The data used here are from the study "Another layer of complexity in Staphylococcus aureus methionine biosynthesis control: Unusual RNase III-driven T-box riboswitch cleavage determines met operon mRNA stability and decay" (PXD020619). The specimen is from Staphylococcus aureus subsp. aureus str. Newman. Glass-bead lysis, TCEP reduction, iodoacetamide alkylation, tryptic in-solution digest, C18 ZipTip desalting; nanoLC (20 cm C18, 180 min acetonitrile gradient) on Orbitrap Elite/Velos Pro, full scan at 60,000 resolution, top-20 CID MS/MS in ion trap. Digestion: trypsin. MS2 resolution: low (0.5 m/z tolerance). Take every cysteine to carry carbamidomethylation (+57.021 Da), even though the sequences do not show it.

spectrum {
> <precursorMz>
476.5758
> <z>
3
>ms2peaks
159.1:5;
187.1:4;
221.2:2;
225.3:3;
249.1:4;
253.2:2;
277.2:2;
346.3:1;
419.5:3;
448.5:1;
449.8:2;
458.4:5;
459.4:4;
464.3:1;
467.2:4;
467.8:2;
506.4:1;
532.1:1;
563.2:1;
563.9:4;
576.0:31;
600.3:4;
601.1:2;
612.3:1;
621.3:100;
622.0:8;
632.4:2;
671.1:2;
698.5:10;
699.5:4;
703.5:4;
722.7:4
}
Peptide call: SVDDIEGYLK[+8.0142]DR[+10.0083]
Certainty: confident
Modified residues: a heavy SILAC label on K10 and a heavy SILAC label on R12; Formula: C48[13C]12H96N10[15N]6O23; Monoisotopic mass: 1426.7059 Da; Precursor mass error: -0.2 ppm; Source protein: ABC transporter, substrate-binding protein (NWMN_0173, A0A0H3KDN6); Location: 368-379; Observed mass: 1426.706 Da; Stretches of unproven order: S1-V2, D4-I5, E6-R12
Peak annotations: y10^2 621.3, b7-H2O 698.5, a2 159.1, b7-H2O iso1 699.5, y9^2 563.9, b2 187.1, y7^2 449.8